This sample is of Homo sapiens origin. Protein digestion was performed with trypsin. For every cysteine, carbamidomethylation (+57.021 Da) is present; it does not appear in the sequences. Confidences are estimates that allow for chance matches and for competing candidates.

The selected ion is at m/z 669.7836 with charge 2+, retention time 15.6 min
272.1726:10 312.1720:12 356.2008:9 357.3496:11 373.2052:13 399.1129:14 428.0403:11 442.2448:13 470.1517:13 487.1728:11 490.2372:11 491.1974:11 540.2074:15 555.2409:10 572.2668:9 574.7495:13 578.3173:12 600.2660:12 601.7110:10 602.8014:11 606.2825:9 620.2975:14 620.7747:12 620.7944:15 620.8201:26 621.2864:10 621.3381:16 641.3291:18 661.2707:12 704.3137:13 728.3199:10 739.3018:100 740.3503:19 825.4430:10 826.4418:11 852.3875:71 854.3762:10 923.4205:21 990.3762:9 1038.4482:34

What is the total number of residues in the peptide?
12 residues in total.

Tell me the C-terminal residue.
Lysine [K].

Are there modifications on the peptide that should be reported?
Yes, report phosphorylation on S9.

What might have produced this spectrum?
DGQDAIAQS(ph)PEK
Est. probability: 99%

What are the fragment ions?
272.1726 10 ?
312.1720 12 ?
356.2008 9 ?
357.3496 11 ?
373.2052 13 y_3
399.1129 14 b_4-NH3
428.0403 11 ?
442.2448 13 ?
470.1517 13 b_5-NH3
487.1728 11 b_5
490.2372 11 ?
491.1974 11 ?
540.2074 15 y_4
555.2409 10 ?
572.2668 9 a_6
574.7495 13 y_10-H2O²⁺
578.3173 12 ?
600.2660 12 b_6
601.7110 10 ?
602.8014 11 ?
606.2825 9 ?
620.2975 14 ?
620.7747 12 ?
620.7944 15 precursor-H3PO4²⁺
620.8201 26 ?
621.2864 10 ?
621.3381 16 ?
641.3291 18 y_6-H3PO4
661.2707 12 precursor-NH3²⁺
704.3137 13 ?
728.3199 10 ?
739.3018 100 y_6
740.3503 19 ?
825.4430 10 y_8-H3PO4
826.4418 11 y_8-H3PO4 iso1
852.3875 71 y_7
854.3762 10 ?
923.4205 21 y_8
990.3762 9 ?
1038.4482 34 y_9

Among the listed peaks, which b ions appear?
b5 and b6.